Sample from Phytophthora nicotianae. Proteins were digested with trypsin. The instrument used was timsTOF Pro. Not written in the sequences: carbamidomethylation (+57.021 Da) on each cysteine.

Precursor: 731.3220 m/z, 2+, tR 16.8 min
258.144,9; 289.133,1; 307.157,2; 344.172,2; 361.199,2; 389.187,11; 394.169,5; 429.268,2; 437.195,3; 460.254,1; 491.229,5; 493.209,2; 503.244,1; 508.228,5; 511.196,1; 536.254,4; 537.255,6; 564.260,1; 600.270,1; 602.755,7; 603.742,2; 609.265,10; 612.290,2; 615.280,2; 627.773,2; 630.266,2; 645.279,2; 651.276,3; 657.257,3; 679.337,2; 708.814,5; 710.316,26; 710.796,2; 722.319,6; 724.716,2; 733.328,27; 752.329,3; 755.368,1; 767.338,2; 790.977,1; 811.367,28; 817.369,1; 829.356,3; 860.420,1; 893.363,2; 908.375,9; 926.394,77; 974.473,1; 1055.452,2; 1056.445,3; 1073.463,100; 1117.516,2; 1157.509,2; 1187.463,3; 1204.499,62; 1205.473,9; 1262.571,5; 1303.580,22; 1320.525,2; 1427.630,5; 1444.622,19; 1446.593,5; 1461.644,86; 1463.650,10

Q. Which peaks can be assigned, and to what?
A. [(1073.463, "y9"), (1461.644, "p"), (926.394, "y8"), (1204.499, "y10"), (811.367, "y7"), (710.316, "y6"), (1303.580, "y11"), (389.187, "b4"), (609.265, "y5"), (258.144, "b3"), (908.375, "y8-H2O"), (602.755, "y10++"), (722.319, "p-H2O++"), (508.228, "y4"), (394.169, "y3"), (536.254, "b5"), (1187.463, "y10-NH3"), (651.276, "b6"), (752.329, "b7"), (1056.445, "y9-NH3"), (1055.452, "y9-H2O"), (289.133, "y2-H2O")]

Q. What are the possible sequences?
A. SAVMFDTTTNSCK
Assignment confidence: confident, 99%